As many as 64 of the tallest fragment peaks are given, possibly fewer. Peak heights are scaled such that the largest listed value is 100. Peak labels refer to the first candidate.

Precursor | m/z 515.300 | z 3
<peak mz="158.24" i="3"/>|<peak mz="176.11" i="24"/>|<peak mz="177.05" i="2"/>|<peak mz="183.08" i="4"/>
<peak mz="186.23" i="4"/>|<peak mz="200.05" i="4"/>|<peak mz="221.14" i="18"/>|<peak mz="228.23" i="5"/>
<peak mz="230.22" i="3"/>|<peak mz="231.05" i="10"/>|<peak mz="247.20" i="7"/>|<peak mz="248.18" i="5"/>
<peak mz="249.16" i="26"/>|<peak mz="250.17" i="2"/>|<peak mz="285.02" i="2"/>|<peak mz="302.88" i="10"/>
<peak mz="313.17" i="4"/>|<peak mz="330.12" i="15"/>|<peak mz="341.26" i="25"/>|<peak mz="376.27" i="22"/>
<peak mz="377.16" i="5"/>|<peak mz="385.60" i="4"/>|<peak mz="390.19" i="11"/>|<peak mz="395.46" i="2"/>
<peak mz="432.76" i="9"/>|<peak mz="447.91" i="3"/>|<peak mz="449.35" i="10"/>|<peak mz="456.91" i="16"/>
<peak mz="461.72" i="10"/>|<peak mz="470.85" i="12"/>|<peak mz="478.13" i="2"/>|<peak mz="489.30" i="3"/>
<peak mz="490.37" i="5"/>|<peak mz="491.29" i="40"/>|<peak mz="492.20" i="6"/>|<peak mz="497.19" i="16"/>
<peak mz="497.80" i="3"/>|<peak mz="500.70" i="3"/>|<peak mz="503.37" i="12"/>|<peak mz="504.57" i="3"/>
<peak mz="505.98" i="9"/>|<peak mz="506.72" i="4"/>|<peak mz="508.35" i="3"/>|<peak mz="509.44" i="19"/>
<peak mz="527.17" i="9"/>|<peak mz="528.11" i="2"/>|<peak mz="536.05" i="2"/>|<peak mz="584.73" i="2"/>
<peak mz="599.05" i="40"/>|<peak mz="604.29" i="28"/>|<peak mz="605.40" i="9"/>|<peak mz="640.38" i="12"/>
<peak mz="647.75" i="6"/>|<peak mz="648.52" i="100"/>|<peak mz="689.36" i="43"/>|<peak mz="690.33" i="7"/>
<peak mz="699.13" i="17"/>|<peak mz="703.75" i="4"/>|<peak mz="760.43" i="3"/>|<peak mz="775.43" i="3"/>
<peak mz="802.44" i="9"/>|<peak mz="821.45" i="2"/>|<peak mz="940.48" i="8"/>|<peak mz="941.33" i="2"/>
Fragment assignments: [(648.52, "y9(2+)"), (599.05, "y8(2+)"), (491.29, "y2"), (604.29, "y3"), (249.16, "b2"), (376.27, "y1"), (509.44, "precursor-H2O(3+)"), (221.14, "a2"), (699.13, "y10(2+)"), (330.12, "b3-H2O"), (470.85, "b8(2+)"), (449.35, "y6(2+)"), (461.72, "b8-H2O(2+)"), (302.88, "y3(2+)"), (231.05, "b2-H2O"), (605.40, "y3 13C"), (527.17, "b9(2+)"), (432.76, "y9(3+)"), (505.98, "y7(2+)"), (940.48, "b8"), (492.20, "y2 13C"), (377.16, "y1 13C"), (760.43, "y5"), (941.33, "b8 13C")]
Peptide matches:
1. FTVWLHGVLDK(+229.16) - 99%
Monoisotopic mass: 1542.8761 Da
Share of listed intensity explained: 61%
Cleavages seen: 9 of 10
From protein: Zinc finger CCCH domain-containing protein 14 (ZC3H14, Q6PJT7)
Taxon: Homo sapiens
Neutral mass: 1542.878 Da
Order not fixed by the main ion series: G7-V8

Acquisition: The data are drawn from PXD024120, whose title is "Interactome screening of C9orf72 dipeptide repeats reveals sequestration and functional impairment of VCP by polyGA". organism=Homo sapiens. Sample conditions: strain: HEK293T; material: cells; extract: streptavidin pull-down of biotinylated proteins; mixed conditions: BioID2 alone, BioID2-polyGP, -polyGA, -polyPA, -polyGR, -polyPR, pools. Cleaved with trypsin. For these measurements the instrument was Orbitrap Fusion Lumos and fragmentation was done by CID. Fragments were measured at unit resolution, so match them within 0.5 m/z.